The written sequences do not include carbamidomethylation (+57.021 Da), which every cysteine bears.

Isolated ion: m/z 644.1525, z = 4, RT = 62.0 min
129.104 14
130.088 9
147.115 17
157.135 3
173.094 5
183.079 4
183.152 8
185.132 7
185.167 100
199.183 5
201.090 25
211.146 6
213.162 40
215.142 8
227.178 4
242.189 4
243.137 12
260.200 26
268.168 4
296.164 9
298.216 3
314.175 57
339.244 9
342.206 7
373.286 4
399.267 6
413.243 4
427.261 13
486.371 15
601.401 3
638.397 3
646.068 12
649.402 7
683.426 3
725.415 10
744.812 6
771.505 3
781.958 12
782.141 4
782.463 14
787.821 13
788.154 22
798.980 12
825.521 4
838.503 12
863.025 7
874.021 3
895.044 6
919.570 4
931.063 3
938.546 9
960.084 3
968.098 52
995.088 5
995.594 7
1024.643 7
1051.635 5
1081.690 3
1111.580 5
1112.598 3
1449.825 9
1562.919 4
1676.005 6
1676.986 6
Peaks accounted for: 129.104 = y1-H2O | 130.088 = y1-NH3 | 147.115 = y1 | 157.135 = int AL-CO | 173.094 = int EA-CO | 183.079 = int EA-H2O | 183.152 = int LP-CO | 185.132 = int AL | 185.167 = a2 | 199.183 = int LL-CO | 201.090 = int EA | 211.146 = int LP | 213.162 = b2 | 215.142 = int LE-CO | 227.178 = int LL | 242.189 = y2-H2O | 243.137 = int LE | 260.200 = y2 | 296.164 = int LEA-H2O | 298.216 = int ALL | 314.175 = int LEA | 339.244 = int PLK | 342.206 = b3 | 373.286 = y3 | 413.243 = b4 | 427.261 = int LEAL | 486.371 = y4 | 601.401 = y5 | 638.397 = int PLKGLE | 649.402 = y12^2+ | 683.426 = y19^3+ | 744.812 = y21^3+ | 771.505 = y7 | 787.821 = y22^3+ | 788.154 = y22^3+ 13C | 798.980 = y15^2+ | 825.521 = y8-NH3 | 863.025 = y16^2+ | 919.570 = y17^2+ | 968.098 = y18^2+ | 1024.643 = y19^2+
Peptide: VLEALLPLKGLEERVAAAVDLIIK
Match probability: 0.99
Also possible: nothing close
Mods: none
Formula: C119H209N29O33
Calculated monoisotopic mass: 2572.5568 Da
Precursor error: +9.4 ppm
Explained intensity: 79%
Bonds covered: 15 of 23
Precursor neutral mass: 2572.581 Da

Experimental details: The sample was obtained from Homo sapiens. Cleaved with trypsin. Fragmentation technique: HCD.